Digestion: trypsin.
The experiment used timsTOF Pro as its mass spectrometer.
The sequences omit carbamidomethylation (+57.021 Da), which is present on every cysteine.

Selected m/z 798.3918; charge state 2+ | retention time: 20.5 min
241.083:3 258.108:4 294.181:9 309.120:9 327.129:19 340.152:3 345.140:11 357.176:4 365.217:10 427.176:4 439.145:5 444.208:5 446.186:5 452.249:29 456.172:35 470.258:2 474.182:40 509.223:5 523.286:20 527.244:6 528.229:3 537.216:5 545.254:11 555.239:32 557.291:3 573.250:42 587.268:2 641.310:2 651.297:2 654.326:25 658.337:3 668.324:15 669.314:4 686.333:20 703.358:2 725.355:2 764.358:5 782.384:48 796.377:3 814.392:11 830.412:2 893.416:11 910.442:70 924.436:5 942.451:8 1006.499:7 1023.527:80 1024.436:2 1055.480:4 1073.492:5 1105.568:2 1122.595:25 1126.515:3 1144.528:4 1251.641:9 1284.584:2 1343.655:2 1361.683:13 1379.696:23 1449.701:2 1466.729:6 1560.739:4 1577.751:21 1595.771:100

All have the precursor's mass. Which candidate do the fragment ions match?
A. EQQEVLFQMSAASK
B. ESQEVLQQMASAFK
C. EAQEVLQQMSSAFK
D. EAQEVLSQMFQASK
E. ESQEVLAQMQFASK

The answer is B, ESQEVLQQMASAFK. A count of matched b and y ions gives 2 for A, 20 for B, 5 for C, 1 for D and 12 for E.

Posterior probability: 0.99
Peak assignments: int QE = 258.108; y_2 = 294.181; b_3-H2O = 327.129; b_3 = 345.140; int QEV = 357.176; y_3 = 365.217; int SQEV = 444.208; a_4 = 446.186; y_4 = 452.249; b_4-H2O = 456.172; int QEVL = 470.258; b_4 = 474.182; y_5 = 523.286; a_5 = 545.254; b_5-H2O = 555.239; b_5 = 573.250; y_6 = 654.326; a_6 = 658.337; b_6-H2O = 668.324; b_6 = 686.333; y_13-NH3^2 = 725.355; y_7 = 782.384; b_7-H2O = 796.377; b_7 = 814.392; y_8-NH3 = 893.416; y_8 = 910.442; b_8-H2O = 924.436; b_8 = 942.451; y_9-NH3 = 1006.499; y_9 = 1023.527; b_9-H2O = 1055.480; b_9 = 1073.492; y_10-NH3 = 1105.568; y_10 = 1122.595; b_10-H2O = 1126.515; b_10 = 1144.528; y_11 = 1251.641; b_12-H2O = 1284.584; y_12-H2O = 1361.683; y_12 = 1379.696; y_13-NH3 = 1449.701; y_13 = 1466.729; p = 1595.771